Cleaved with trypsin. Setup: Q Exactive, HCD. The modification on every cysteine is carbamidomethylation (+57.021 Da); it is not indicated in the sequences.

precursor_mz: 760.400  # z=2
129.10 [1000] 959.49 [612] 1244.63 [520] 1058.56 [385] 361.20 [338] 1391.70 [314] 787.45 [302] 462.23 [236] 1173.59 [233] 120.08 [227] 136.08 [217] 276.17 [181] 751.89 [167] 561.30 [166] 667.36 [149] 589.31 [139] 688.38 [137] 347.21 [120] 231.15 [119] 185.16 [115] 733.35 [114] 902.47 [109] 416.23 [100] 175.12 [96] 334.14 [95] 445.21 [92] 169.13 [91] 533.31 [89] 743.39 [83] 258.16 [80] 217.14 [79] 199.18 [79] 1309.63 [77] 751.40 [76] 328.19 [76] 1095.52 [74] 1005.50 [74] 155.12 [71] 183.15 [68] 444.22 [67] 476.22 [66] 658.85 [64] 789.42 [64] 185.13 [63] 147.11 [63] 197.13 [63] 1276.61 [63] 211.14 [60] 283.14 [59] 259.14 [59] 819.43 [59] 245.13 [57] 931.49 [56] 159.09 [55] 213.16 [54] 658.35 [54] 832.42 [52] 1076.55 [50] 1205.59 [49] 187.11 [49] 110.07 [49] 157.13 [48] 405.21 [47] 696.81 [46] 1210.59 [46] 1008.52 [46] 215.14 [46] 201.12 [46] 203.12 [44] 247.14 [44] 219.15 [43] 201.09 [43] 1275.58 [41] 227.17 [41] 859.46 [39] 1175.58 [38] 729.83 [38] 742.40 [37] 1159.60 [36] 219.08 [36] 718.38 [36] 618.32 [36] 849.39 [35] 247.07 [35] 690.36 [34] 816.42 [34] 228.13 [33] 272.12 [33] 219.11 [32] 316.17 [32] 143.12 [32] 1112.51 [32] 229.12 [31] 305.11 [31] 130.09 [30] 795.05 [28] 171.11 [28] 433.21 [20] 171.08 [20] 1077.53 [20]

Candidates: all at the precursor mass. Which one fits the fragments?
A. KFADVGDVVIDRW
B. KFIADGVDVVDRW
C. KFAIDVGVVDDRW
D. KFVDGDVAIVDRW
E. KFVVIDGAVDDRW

KFADVGDVVIDRW, candidate A.

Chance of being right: 99%
Peak annotations: [(361.20, "y2"), (476.22, "y3"), (589.31, "y4"), (688.38, "y5"), (787.45, "y6"), (902.47, "y7"), (959.49, "y8"), (1058.56, "y9"), (1173.59, "y10"), (1244.63, "y11"), (1391.70, "y12"), (276.17, "b2"), (347.21, "b3"), (462.23, "b4"), (561.30, "b5"), (618.32, "b6"), (733.35, "b7"), (832.42, "b8"), (931.49, "b9"), (1159.60, "b11"), (658.35, "b12++"), (258.16, "b2-H2O"), (259.14, "b2-NH3"), (444.22, "b4-H2O"), (445.21, "b4-NH3"), (533.31, "a5"), (751.40, "p-H2O++"), (751.89, "p-NH3++"), (185.16, "int. VI-CO"), (201.12, "int. ID-CO"), (213.16, "int. VI"), (219.11, "int. FA"), (229.12, "int. ID"), (272.12, "int. DVG"), (328.19, "int. VID"), (334.14, "int. FAD"), (433.21, "int. FADV"), (120.08, "imm(F)"), (159.09, "imm(W)"), (658.85, "b12++ iso1")]